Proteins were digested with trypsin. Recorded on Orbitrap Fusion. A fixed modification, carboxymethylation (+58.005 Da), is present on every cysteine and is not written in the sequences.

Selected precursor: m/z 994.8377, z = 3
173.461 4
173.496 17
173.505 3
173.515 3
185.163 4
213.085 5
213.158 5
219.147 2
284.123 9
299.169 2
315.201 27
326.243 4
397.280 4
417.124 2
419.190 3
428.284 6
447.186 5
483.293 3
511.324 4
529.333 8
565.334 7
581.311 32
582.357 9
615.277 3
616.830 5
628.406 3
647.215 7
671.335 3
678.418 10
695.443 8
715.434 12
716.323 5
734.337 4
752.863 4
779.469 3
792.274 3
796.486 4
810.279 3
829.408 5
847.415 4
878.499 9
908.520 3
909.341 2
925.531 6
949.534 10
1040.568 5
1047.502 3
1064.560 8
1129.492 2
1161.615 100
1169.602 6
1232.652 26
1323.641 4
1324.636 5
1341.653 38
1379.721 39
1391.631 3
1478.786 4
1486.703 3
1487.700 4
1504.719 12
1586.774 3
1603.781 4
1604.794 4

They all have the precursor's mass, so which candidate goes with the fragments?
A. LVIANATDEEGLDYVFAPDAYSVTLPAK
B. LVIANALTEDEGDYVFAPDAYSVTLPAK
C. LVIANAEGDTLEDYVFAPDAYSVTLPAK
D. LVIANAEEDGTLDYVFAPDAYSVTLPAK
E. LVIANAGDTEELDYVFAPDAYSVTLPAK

Result: B, LVIANALTEDEGDYVFAPDAYSVTLPAK. The matched b and y ions number 22 for A, 27 for B, 22 for C, 22 for D and 22 for E.

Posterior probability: 0.99
Assignments:
  315.201 y3
  428.284 y4
  529.333 y5
  628.406 y6
  715.434 y7
  878.499 y8
  949.534 y9
  1064.560 y10
  1161.615 y11
  581.311 y11²⁺
  1232.652 y12
  616.830 y12²⁺
  1379.721 y13
  1478.786 y14
  213.158 b2
  326.243 b3
  397.280 b4
  511.324 b5
  582.357 b6
  695.443 b7
  796.486 b8
  925.531 b9
  1040.568 b10
  1169.602 b11
  1341.653 b13
  1504.719 b14
  1603.781 b15
  565.334 b6-NH3
  678.418 b7-NH3
  779.469 b8-NH3
  1323.641 b13-H2O
  1324.636 b13-NH3
  1486.703 b14-H2O
  1487.700 b14-NH3
  1586.774 b15-NH3
  185.163 a2
  213.085 internal-PD
  284.123 internal-APD
  299.169 internal-IAN
  417.124 internal-DEGD
  447.186 internal-PDAY
  1604.794 b15 13C